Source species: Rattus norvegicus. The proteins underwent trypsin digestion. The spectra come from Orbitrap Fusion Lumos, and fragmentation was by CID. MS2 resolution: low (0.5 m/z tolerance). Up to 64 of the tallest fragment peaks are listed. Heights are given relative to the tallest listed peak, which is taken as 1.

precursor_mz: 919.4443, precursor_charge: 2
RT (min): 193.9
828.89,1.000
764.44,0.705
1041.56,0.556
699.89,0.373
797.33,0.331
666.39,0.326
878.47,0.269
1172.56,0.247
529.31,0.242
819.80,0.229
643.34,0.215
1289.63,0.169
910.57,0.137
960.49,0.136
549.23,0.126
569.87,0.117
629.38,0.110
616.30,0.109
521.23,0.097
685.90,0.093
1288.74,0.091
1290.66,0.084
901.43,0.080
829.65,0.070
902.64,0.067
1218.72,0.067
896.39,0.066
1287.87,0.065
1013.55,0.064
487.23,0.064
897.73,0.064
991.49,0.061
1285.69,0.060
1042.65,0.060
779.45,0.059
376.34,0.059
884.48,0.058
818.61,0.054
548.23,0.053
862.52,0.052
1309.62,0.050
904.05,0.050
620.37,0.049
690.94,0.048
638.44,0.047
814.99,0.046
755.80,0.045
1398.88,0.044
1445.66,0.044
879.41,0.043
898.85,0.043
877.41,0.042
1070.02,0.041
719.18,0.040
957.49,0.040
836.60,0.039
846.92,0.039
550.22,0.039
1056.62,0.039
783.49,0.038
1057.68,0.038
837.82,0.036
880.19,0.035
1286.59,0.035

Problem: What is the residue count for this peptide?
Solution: Residues: 13.

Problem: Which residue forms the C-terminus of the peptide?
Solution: Y, tyrosine.

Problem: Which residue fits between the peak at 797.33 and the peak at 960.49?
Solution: Measured gap 163.16 versus residue mass 163.06: a match to tyrosine (Y).

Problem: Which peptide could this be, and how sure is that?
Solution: (tmt)-ALDHPDYPFLEEY (0.99)

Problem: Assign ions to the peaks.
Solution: 797.33 [y_6]; 960.49 [y_7 +Y]; 1172.56 [y_9 +PD]; 1309.62 [y_10 +H]; 529.31 [b_3 +(tmt)-ALD]; 666.39 [b_4 +H]; 878.47 [b_6 +PD]; 1041.56 [b_7 +Y]; 521.23 [b_7++]; 569.87 [b_8++ +P]; 1285.69 [b_9 +F]; 643.34 [b_9++]; 1398.88 [b_10 +L]; 699.89 [b_10++]; 764.44 [b_11++ +E]; 828.89 [b_12++ +E]; 779.45 [y_6-H2O]; 638.44 [a_4]; 1013.55 [a_7]; 910.57 [prec-H2O++]; 879.41 [b_6 M+1]; 1042.65 [b_7 M+1]; 1286.59 [b_9 M+1]

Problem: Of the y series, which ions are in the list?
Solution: y6, y7, y9 and y10.

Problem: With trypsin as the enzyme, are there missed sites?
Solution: None were missed.